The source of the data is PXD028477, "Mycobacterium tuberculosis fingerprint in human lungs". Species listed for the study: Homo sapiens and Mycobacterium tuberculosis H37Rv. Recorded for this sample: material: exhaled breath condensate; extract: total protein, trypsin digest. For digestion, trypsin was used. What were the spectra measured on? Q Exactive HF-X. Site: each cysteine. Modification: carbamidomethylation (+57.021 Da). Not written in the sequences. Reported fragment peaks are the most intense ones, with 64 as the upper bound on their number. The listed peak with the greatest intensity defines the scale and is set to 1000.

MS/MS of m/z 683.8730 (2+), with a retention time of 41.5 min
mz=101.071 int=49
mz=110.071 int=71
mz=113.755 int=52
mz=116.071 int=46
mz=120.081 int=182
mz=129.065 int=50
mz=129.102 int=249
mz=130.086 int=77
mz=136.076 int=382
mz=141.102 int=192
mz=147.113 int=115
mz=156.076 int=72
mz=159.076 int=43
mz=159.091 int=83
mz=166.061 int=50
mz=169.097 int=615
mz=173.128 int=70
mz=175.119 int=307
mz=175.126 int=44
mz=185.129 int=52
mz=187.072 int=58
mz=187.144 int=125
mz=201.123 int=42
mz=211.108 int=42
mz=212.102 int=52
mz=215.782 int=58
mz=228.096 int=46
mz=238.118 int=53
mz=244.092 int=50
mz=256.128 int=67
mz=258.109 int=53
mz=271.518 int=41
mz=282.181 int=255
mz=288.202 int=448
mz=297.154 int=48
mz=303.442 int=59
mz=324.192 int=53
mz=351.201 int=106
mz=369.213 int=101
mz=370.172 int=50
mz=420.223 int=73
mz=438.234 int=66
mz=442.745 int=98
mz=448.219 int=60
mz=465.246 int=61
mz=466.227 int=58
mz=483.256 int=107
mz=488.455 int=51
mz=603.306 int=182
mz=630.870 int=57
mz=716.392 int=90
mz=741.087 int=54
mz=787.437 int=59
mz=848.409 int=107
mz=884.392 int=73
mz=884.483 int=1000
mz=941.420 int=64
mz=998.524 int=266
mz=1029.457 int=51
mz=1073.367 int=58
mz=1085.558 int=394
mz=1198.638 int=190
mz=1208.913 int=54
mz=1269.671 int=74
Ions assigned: 175.119 (y1 +R), 288.202 (y2 +L), 603.306 (y5 +AED), 716.392 (y6 +I), 787.437 (y7 +A), 884.483 (y8 +P), 442.745 (y8++), 998.524 (y9 +N), 1085.558 (y10 +S), 1198.638 (y11 +L), 1269.671 (y12 +A), 169.097 (b2 +PA), 282.181 (b3 +L), 369.213 (b4 +S), 483.256 (b5 +N), 351.201 (b4-H2O), 465.246 (b5-H2O), 466.227 (b5-NH3), 141.102 (a2), 173.128 (int(LS-CO)), 185.129 (int(AL)), 201.123 (int(LS)), 212.102 (int(NP)), 370.172 (int(SNPA))
Match: PALSNPAIAEDLR, high, 99%
Mods: none; Elemental formula: C59H99N17O20; Matched intensity: 61%; Backbone bonds with an ion: 10 of 12; Protein match: Probable oxidoreductase (Rv0077c, O53622); Residues: 182-194; Neutral mass: 1365.731 Da